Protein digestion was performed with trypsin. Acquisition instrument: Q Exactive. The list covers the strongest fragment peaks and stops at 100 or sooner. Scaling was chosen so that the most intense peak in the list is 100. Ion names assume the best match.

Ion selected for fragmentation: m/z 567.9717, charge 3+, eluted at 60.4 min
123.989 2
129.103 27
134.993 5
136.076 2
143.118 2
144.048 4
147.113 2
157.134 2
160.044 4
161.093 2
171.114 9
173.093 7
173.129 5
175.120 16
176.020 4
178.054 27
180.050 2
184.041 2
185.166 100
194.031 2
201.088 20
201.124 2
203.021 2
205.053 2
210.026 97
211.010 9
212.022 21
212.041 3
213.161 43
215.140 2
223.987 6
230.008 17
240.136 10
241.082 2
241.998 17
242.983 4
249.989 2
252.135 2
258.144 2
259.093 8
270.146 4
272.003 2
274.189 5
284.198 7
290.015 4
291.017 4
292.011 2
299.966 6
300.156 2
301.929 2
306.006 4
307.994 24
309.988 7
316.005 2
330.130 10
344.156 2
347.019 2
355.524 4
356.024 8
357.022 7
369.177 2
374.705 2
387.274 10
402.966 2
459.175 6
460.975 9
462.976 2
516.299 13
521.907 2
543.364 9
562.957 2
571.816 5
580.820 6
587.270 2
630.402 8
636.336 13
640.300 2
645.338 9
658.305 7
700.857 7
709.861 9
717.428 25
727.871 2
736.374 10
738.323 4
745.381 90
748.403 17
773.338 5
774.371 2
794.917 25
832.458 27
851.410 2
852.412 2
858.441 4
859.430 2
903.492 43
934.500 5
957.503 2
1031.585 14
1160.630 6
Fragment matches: 175.120 (y1 +R) | 274.189 (y2 +V) | 387.274 (y3 +I) | 543.364 (y5 +GV) | 630.402 (y6 +S) | 717.428 (y7 +S) | 832.458 (y8 +D) | 903.492 (y9 +A) | 1031.585 (y10 +K) | 516.299 (y10^2) | 1160.630 (y11 +E) | 580.820 (y11^2) | 645.338 (y12^2 +E) | 709.861 (y13^2 +E) | 745.381 (y14^2 +A) | 794.917 (y15^2 +V) | 213.161 (b2 +IV) | 284.198 (b3 +A) | 571.816 (y11-H2O^2) | 636.336 (y12-H2O^2) | 700.857 (y13-H2O^2) | 736.374 (y14-H2O^2) | 185.166 (a2) | 143.118 (int. VA-CO) | 171.114 (int. VA) | 173.093 (int. AE-CO) | 201.088 (int. AE) | 240.136 (int. EK-H2O) | 241.082 (int. EE-H2O) | 258.144 (int. EK) | 259.093 (int. EE) | 300.156 (int. VAE) | 330.130 (int. AEE) | 459.175 (int. AEEE)
Rank 1: IVAEEEKADSSGVIVR (confidence 0.99)
PTMs: none
Monoisotopic mass: 1700.8945 Da
Error: -0.7 ppm
Share of listed intensity explained: 57%
Backbone bonds with an ion: 14 of 15
Measured neutral mass: 1700.893 Da
Order not fixed by the main ion series: G12-V13